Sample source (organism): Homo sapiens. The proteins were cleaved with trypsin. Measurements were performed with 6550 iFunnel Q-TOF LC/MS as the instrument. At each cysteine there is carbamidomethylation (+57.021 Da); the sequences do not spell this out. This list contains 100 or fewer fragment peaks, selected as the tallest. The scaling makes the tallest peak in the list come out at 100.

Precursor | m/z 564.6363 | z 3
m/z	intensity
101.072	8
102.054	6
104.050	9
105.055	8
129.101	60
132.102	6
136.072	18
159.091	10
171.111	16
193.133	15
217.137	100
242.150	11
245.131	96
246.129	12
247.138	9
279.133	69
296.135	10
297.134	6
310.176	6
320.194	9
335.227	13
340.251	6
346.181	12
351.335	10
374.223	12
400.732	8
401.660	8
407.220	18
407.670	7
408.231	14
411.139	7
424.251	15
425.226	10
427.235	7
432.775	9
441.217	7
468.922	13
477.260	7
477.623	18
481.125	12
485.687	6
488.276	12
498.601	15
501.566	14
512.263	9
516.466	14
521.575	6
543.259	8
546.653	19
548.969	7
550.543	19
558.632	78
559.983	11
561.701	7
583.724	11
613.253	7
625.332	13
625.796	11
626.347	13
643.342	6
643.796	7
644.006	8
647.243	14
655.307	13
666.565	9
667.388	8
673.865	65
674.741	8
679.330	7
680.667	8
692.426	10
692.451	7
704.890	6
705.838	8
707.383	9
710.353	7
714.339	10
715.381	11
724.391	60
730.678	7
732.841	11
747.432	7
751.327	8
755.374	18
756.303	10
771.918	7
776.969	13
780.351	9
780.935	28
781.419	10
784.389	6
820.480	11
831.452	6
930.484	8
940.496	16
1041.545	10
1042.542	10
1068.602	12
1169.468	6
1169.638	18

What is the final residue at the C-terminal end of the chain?
Tyrosine (Y)

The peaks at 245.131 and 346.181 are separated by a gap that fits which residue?
A residue mass of 101.048, that of threonine (T), matches the observed gap of 101.050.

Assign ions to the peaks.
279.133 y2 +PY
747.432 y6
374.223 y6(2+)
625.332 y10(2+)
673.865 y11(2+) +P
724.391 y12(2+) +T
780.935 y13(2+) +L
245.131 b2 +ML
346.181 b3 +T
643.342 b11(2+)
707.383 b12(2+) +K
715.381 y12-H2O(2+)
771.918 y13-H2O(2+)
425.226 b4-H2O
217.137 a2
558.632 parent-H2O(3+)
512.263 internal HFNI
714.339 internal PAFHFN
104.050 immonium M

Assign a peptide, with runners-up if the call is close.
MLTPAFHFNILKPY
P(correct): 99%

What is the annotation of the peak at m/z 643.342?
The ion b11(2+) gives the peak at m/z 643.342; it corresponds to the first 11 residues (MLTPAFHFNIL), charge 2+.

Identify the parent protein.
Cytochrome P450 4F2 (CYP4F2, P78329), residues 150 to 163; number of other genes with the same peptide: 2.

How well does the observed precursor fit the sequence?
Expected m/z 564.6374; deviation -2.0 ppm.

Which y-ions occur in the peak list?
y2, y6, y10, y11, y12 and y13.